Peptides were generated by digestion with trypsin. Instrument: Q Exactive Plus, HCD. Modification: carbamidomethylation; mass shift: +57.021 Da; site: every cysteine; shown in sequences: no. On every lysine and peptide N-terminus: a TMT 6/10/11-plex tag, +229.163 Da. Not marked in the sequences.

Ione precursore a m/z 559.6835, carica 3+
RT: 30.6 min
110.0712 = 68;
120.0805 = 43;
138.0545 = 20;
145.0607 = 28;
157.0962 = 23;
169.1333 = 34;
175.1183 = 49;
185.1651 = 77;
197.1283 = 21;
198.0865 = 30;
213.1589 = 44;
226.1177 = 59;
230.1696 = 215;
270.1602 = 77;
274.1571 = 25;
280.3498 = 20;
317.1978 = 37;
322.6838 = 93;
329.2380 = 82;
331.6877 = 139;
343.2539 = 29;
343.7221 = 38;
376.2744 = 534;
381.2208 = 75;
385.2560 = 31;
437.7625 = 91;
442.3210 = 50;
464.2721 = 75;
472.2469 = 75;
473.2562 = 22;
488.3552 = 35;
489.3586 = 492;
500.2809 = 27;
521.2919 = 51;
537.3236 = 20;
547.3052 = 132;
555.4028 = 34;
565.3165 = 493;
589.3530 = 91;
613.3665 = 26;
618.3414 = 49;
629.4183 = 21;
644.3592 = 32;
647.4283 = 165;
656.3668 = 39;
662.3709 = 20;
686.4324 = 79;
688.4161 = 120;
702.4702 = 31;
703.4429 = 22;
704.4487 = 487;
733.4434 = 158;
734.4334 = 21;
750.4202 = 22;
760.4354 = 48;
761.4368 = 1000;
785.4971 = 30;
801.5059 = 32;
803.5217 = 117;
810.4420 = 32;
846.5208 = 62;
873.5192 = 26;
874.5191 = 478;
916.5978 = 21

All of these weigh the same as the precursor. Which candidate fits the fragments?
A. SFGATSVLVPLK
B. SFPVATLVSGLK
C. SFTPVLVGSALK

Answer: C
b and y ions with a match: 5 for A, 4 for B and 12 for C.

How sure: confident, 99%
Matched peaks:
120.08,F immonium
145.06,int. GS
157.10,int. VG
169.13,int. PV-CO
185.17,int. VL-CO
197.13,int. PV
213.16,int. VL
230.17,whole tag
317.20,b1
343.72,y5-H2O++
376.27,y1
464.27,b2
489.36,y2
537.32,a3
547.31,b3-H2O
565.32,b3
629.42,y4-H2O
644.36,b4-H2O
647.43,y4
662.37,b4
686.43,y5-H2O
704.45,y5
733.44,a5
761.44,b5
785.50,y6-H2O
803.52,y6
846.52,a6
874.52,b6
916.60,y7
Probable second peptide in the scan: IVIFPEHLDIPR (3+, m/z 560.00): y1 175.12, y3 385.26, b2 442.32, y4 500.28, b3 555.40, y5 613.37, b4 702.47, y6 750.42